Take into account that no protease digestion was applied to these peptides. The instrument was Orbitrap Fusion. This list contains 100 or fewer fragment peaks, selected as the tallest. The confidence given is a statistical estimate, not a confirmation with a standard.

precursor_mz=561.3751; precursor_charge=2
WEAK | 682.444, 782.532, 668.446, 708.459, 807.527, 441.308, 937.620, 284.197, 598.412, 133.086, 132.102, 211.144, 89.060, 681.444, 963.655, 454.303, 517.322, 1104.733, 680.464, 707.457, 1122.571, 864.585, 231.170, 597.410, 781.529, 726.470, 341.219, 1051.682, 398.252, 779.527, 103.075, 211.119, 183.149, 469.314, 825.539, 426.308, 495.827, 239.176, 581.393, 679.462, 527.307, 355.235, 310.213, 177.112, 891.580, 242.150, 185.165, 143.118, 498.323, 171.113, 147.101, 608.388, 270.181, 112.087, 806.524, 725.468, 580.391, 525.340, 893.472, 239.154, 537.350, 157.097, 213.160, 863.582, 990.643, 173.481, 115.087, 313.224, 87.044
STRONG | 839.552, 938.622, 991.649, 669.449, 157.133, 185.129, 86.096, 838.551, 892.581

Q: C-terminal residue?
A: Leucine or isoleucine, L/I.

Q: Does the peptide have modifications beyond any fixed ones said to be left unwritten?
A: No, nothing to report.

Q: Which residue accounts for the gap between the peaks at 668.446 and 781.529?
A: The gap is 113.083, which matches leucine or isoleucine (L/I), residue mass 113.084.

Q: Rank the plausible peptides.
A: ALVGLARPLVL
Probability: 99%

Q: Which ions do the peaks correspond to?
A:
86.10: Imm-L/I
112.09: Imm-R-NH3
132.10: y1
157.13: a2
185.13: b2
213.16: y2-H2O
231.17: y2
242.15: internal GLA
270.18: internal LVG
284.20: b3
310.21: internal PLV
313.22: a4
341.22: b4
398.25: internal GLAR
426.31: a5
441.31: y4
454.30: b5
469.31: y9 2+
495.83: b10 2+
525.34: b6
597.41: y5
668.45: y6
681.44: b7
781.53: y7
838.55: y8
863.58: a9
891.58: b9
937.62: y9
990.64: b10

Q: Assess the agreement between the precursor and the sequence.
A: Referenced to the computed m/z of 561.3739, the error is +2.2 ppm.